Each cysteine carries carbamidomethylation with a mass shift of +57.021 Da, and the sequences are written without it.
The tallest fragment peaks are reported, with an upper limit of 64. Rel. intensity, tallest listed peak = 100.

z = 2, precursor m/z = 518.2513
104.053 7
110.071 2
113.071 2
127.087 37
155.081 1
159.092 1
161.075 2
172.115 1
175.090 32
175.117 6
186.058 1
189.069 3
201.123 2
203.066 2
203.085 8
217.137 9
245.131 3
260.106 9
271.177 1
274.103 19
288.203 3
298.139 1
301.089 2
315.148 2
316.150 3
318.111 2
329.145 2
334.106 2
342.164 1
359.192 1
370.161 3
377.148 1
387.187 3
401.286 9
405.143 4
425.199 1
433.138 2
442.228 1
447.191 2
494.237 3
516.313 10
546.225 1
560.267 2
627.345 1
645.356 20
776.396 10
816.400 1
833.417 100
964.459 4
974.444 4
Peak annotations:
* 175.117 = y1 +R
* 288.203 = y2 +L
* 401.286 = y3 +I
* 516.313 = y4 +D
* 645.356 = y5 +E
* 776.396 = y6 +M
* 833.417 = y7 +G
* 964.459 = y8 +M
* 203.085 = b2 +AM
* 260.106 = b3 +G
* 271.177 = y2-17
* 627.345 = y5-18
* 175.090 = a2
* 161.075 = int MG-28
* 189.069 = int MG
* 318.111 = int GME
* 433.138 = int GMED
* 104.053 = immonium M
Likeliest peptide: AMGMEDILR [very strong]
PTMs: none
Chemical formula: C42H74N12O14S2
Calculated monoisotopic mass: 1034.4889 Da
Explained intensity: 66%
Backbone bonds with an ion: 8 of 8
Neutral mass: 1034.488 Da
Residues whose order the peaks leave open: none

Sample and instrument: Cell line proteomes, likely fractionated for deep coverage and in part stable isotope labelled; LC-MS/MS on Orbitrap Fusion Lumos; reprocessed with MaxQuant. Proteins were digested with trypsin. Spectrometer: Orbitrap Fusion Lumos.